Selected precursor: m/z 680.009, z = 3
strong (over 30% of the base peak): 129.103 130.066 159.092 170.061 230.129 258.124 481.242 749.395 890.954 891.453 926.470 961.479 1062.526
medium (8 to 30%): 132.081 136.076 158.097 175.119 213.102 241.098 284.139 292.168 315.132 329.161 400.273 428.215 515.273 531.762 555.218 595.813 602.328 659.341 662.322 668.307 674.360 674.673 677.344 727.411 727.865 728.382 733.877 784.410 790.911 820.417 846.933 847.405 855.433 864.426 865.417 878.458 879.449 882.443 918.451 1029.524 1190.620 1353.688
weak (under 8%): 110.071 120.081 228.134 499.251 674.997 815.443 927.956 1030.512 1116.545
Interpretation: WAAENLYKTPDFSDRPK
Estimated confidence: 0.99
Also possible: -
Modified residues: none | Chemical formula: C93H136N24O28 | Theoretical neutral mass: 2036.9956 Da | Matched intensity: 70% | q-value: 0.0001 | Source protein: Leucine--tRNA ligase (leuS, A0A1M6FH36) | Observed mass: 2037.005 Da | Order not fixed by the main ion series: N5-L6, S13-D14, R15-K17
Labelled peaks: 120.081 [F immonium] | 129.103 [y1-H2O] | 136.076 [Y immonium] | 159.092 [W immonium] | 228.134 [int(NL)] | 230.129 [a2] | 258.124 [b2] | 292.168 [int(YK)] | 315.132 [int(AEN)] | 329.161 [b3] | 400.273 [y3] | 428.215 [int(AENL)] | 481.242 [y8^2] | 531.762 [y9^2] | 555.218 [b5-NH3] | 595.813 [y10^2] | 602.328 [y5] | 668.307 [b6-NH3] | 677.344 [y11^2] | 749.395 [y6] | 790.911 [y13^2] | 847.405 [y7-NH3] | 855.433 [y14^2] | 864.426 [y7] | 882.443 [y15-NH3^2] | 890.954 [y15^2] | 891.453 [y15^2 13C] | 926.470 [y16^2] | 961.479 [y8] | 1062.526 [y9] | 1190.620 [y10] | 1353.688 [y11]

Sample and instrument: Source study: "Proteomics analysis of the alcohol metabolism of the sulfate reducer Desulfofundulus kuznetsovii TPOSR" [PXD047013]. Biological source: Desulfofundulus sp. TPOSR. Conditions of this sample: strain: TPOSR (DSM 110707); genome: GCF_011393055.1; material: cells; treatment: lactate (20 mM) as electron donor; time: mid-exponential phase. The proteins had been digested by trypsin. Mass spectrometer: Orbitrap Exploris 480. Fragmentation method: HCD.